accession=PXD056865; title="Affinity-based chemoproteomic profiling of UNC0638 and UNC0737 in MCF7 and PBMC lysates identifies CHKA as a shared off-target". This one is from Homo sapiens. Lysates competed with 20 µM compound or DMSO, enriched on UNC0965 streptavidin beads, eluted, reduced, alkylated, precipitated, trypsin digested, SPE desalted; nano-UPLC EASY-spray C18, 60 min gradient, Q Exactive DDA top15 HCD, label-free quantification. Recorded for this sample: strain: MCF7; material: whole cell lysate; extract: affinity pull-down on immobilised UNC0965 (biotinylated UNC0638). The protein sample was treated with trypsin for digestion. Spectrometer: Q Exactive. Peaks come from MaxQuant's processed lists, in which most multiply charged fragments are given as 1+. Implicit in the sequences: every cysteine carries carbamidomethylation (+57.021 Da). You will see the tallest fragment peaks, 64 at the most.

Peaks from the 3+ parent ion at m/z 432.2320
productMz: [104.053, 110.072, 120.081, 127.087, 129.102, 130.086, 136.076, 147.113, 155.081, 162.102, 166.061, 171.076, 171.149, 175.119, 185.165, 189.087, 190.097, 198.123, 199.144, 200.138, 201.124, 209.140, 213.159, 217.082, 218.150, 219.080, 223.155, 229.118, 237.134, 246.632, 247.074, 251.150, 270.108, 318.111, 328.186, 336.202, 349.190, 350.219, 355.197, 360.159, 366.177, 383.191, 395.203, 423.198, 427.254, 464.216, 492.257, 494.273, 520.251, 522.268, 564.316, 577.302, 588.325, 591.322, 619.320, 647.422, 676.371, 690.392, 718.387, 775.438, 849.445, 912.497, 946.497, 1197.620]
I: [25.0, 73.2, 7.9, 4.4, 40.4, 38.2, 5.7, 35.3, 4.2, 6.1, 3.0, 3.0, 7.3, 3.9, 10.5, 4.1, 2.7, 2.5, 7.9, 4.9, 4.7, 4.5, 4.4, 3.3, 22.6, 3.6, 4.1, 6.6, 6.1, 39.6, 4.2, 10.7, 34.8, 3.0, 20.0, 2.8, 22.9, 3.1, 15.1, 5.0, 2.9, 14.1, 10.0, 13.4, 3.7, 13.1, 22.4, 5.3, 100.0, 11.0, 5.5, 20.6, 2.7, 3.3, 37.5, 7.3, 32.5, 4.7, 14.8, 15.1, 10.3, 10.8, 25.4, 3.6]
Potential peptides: {"PGDLHVVLDMAK": "99%"}
Modified residues: none | Molecular formula: C57H95N15O17S | Theoretical neutral mass: 1293.6751 Da | Intensity explained: 85% | Protein's organism: Homo sapiens | Residues whose order the peaks leave open: none
Annotation: 104.05 (Imm-M) | 110.07 (Imm-H) | 127.09 (a2) | 129.10 (y1-H2O) | 130.09 (y1-NH3) | 147.11 (y1) | 155.08 (b2) | 171.15 (VV-CO internal) | 185.17 (VL-CO internal) | 199.14 (VV internal) | 200.14 (y2-H2O) | 201.12 (y2-NH3) | 209.14 (HV-CO internal) | 213.16 (VL internal) | 218.15 (y2) | 219.08 (DM-CO internal) | 223.16 (LH-CO internal) | 229.12 (DL internal) | 237.13 (HV internal) | 247.07 (DM internal) | 251.15 (LH internal) | 270.11 (b3) | 318.11 (DMA internal) | 328.19 (VLD internal) | 336.20 (HVV internal) | 349.19 (y3) | 350.22 (LHV internal) | 355.20 (a4) | 360.16 (LDM internal) | 366.18 (DLH internal) | 383.19 (b4) | 423.20 (GDLH internal) | 427.25 (VVLD internal) | 464.22 (y4) | 492.26 (a5) | 520.25 (b5) | 577.30 (y5) | 591.32 (a6) | 619.32 (b6) | 676.37 (y6) | 690.39 (a7) | 718.39 (b7) | 775.44 (y7) | 912.50 (y8) | 946.50 (b9) | 1197.62 (y11)